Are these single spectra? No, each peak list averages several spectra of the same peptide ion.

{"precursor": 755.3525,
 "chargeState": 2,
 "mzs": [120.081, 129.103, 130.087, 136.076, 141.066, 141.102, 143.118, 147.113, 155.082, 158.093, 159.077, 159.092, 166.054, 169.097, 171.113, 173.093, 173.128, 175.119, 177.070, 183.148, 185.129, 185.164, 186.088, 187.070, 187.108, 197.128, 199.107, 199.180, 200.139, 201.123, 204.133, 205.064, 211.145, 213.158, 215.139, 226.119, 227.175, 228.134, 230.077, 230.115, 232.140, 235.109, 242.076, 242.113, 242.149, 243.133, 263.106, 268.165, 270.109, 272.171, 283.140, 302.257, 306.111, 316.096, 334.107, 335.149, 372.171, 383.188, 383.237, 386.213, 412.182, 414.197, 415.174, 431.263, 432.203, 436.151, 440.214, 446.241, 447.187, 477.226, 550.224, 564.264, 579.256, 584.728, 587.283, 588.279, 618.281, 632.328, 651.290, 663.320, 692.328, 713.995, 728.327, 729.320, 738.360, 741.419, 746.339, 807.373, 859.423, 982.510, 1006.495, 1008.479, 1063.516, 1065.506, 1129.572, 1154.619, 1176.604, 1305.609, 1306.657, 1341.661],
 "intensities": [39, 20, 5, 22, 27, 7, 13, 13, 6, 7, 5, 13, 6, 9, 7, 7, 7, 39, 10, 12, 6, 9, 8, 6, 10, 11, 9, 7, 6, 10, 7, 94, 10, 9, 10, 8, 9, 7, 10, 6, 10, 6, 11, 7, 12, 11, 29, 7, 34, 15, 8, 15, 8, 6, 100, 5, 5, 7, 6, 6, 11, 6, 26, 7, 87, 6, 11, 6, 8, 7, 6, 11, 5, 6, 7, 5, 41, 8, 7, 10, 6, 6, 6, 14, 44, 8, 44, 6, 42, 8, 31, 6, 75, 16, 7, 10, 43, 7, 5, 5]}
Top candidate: M[+15.9949]GELGFIQWPC[+57.0215]R
Estimated probability: 0.99
Modifications: oxidation on M1 and carbamidomethylation on C11 | Chemical formula: C67H100N18O18S2 | Theoretical neutral mass: 1508.6904 Da | Matched intensity: 60% | Bonds covered: 10 of 11 | Protein: Formate dehydrogenase H (fdhF, P07658) | Location: 520-531 | Taxon: Escherichia coli
Fragment assignments: {"120.08": "F immonium", "141.07": "b2-64", "143.12": "int(LG-28)", "158.09": "y1-17", "159.08": "int(GE-28)", "159.09": "W immonium", "171.11": "int(LG)", "175.12": "y1", "177.07": "a2", "187.07": "int(GE)", "205.06": "b2", "215.14": "int(EL-28)", "242.15": "int(IQ)", "243.13": "int(EL)", "270.11": "b3-64", "306.11": "a3", "316.10": "b3-18", "334.11": "b3", "335.15": "y2", "383.19": "b4-64", "414.20": "y3-18", "415.17": "y3-17", "431.26": "int(LGFI)", "432.20": "y3", "440.21": "b5-64", "446.24": "int(GFIQ)", "447.19": "b4", "587.28": "b6-64", "588.28": "b6-64 M+1", "618.28": "y4", "729.32": "y5-17", "746.34": "y5", "859.42": "y6", "1006.50": "y7", "1063.52": "y8", "1176.60": "y9"}

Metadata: organism=Escherichia coli. Method used for fragmentation: HCD.